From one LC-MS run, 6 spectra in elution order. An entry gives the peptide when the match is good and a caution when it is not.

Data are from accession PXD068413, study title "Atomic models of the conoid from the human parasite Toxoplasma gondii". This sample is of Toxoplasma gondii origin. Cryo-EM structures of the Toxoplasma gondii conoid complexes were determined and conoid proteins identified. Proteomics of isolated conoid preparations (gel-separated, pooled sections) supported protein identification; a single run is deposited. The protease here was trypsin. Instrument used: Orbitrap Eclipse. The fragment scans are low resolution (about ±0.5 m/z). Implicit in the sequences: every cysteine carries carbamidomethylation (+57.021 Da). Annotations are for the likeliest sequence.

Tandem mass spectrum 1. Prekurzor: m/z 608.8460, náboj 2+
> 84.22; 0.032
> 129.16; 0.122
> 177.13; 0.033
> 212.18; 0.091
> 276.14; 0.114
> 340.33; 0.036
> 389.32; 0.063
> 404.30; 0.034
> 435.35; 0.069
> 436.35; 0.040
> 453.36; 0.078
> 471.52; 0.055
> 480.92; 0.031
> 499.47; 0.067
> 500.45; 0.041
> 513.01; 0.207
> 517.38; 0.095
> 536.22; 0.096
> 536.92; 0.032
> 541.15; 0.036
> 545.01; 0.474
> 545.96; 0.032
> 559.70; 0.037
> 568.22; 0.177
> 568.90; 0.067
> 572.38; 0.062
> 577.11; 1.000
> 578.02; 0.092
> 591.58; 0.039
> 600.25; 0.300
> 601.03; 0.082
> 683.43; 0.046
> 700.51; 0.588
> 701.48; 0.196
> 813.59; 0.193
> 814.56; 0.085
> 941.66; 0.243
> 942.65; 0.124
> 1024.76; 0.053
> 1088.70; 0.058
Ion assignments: none
Top hit: no confident match

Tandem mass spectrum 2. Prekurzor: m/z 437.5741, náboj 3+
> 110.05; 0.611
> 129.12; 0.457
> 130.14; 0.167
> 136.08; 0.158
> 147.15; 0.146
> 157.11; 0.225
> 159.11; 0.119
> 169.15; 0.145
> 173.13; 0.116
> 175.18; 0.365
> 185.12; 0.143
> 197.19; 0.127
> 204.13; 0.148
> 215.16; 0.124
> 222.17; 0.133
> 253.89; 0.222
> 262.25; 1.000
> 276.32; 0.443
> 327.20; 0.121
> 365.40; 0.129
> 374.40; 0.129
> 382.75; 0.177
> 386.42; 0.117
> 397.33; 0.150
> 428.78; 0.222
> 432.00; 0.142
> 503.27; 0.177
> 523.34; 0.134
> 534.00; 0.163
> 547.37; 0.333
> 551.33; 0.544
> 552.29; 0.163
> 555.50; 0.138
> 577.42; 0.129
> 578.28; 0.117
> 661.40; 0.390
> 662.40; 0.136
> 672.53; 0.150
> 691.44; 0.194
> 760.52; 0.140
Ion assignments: none
Top hit: no confident match

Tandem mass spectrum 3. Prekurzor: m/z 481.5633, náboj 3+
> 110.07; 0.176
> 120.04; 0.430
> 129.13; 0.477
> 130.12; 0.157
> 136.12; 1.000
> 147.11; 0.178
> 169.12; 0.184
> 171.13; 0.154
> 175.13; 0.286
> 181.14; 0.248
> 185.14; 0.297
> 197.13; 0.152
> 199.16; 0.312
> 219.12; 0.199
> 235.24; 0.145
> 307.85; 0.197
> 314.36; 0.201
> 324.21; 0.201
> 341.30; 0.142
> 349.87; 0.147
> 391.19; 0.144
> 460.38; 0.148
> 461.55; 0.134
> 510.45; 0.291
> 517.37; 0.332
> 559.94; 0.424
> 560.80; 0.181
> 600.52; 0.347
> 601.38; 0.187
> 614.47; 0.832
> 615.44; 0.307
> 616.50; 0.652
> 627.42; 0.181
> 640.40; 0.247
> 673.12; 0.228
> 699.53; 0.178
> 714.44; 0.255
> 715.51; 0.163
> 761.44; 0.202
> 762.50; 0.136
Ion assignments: none
Top hit: no peptide assigned

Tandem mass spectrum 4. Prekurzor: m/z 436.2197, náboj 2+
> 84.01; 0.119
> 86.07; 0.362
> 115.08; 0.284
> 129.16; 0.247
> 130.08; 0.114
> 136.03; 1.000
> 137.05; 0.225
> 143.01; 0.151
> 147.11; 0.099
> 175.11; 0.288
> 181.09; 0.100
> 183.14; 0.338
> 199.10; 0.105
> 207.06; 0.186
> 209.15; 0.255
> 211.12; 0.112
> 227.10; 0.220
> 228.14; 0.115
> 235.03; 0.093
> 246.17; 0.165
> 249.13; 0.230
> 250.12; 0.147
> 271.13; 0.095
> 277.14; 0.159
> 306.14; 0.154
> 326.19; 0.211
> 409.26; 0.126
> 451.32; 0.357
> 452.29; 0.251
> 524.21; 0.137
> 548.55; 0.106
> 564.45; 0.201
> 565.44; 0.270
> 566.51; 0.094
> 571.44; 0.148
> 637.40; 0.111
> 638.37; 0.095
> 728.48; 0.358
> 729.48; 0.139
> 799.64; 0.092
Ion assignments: none
Top hit: no reliable match

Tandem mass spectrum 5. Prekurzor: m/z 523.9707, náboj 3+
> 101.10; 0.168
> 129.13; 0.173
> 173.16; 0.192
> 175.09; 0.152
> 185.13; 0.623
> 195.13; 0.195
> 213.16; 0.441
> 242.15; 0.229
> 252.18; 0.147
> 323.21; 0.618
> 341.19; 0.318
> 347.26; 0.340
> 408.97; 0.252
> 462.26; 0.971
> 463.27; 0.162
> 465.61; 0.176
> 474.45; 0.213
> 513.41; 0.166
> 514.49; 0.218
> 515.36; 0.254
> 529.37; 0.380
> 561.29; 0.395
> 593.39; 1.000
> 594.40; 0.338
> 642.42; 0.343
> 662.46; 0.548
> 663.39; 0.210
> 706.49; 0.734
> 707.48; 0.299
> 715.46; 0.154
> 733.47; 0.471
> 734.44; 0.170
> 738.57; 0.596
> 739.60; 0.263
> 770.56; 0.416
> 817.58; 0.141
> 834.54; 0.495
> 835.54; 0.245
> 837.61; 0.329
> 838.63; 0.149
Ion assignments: none
Top hit: unassigned

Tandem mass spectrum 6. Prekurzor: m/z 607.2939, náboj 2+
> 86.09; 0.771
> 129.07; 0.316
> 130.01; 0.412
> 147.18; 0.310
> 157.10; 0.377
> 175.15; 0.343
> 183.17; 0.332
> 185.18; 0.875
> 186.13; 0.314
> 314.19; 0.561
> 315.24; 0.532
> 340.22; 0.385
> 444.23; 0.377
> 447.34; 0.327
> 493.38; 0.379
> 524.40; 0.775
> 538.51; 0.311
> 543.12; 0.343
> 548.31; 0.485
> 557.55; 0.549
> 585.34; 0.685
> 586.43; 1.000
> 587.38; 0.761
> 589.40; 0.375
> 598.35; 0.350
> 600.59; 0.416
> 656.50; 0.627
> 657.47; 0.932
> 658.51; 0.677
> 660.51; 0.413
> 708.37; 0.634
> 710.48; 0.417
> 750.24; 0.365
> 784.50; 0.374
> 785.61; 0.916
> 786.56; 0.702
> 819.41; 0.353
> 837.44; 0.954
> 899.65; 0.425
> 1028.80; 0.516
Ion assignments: y1 +R (175.15) | y5 (557.55) | y7 +VE (785.61) | y8 +N (899.65) | y9 +E (1028.80) | b6 (657.47) | b7-H2O (710.48) | precursor-H2O²⁺ (598.35)
Top hit: QGENVEADVPR, fair